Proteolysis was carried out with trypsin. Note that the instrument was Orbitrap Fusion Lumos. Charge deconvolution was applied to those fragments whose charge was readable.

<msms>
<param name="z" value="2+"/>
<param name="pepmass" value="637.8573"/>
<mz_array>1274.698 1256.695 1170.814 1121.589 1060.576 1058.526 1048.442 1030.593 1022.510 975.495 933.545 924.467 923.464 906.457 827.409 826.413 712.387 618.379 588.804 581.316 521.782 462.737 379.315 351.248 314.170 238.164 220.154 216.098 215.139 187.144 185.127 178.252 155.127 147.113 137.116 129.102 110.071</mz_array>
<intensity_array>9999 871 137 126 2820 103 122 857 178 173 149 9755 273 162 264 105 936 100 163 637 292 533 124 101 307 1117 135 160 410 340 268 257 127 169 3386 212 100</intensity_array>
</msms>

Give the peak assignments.
y1 +R(+10.01)	185.127
y2 +E	314.170
y6	712.387
y7 +D	827.409
y8 +P	924.467
y8(2+)	462.737
y9 +K(+8.01)	1060.576
y10(2+) +T	581.316
b2 +IT	215.139
b3 +K(+8.01)	351.248
y8-H2O	906.457
y9-H2O(2+)	521.782
a2	187.144
int(TK(+8.01)-H2O)	220.154
int(TK(+8.01))	238.164

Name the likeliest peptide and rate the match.
1) ITK(+8.01)PDGIVEER(+10.01) (prob. 0.99)

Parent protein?
HCLS1-associated protein X-1 (HAX1, O00165), residues 216 to 226.

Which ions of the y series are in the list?
y1, y2, y6, y7, y8, y9 and y10.

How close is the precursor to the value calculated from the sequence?
The deviation from the calculated m/z of 637.8571 is +0.3 ppm.